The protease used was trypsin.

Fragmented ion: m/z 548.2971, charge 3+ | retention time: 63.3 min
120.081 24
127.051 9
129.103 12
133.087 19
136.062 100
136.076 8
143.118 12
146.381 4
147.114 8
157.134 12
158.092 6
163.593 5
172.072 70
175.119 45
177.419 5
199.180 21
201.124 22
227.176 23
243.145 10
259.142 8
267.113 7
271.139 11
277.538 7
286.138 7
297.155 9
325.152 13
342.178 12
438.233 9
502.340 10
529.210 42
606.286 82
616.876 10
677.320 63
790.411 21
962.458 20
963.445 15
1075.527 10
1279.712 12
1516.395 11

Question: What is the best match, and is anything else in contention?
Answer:
- GNVAILLGDLANESTR - 99%

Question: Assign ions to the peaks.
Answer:
m/z 606.29: y5+
m/z 172.07: b2+
m/z 677.32: y6+
m/z 175.12: y1+
m/z 227.18: int. IL
m/z 790.41: y7+
m/z 199.18: int. IL-CO
m/z 962.46: y9+
m/z 325.15: b4-NH3+
m/z 342.18: b4+
m/z 271.14: b3+
m/z 1075.53: y10+
m/z 243.15: a3+
m/z 438.23: b5-NH3+
m/z 259.14: y2-NH3+
m/z 286.14: int. LGD
m/z 158.09: y1-NH3+

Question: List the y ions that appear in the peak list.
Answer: y1, y5, y6, y7, y9 and y10.

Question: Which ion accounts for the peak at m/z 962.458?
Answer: The ion observed at m/z 962.458 is y9+. It represents the last 9 residues (GDLANESTR), charge 1+.

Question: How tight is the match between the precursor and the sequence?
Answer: +0.5 ppm, based on a calculated m/z of 548.2968.

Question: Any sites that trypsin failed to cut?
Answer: No, none.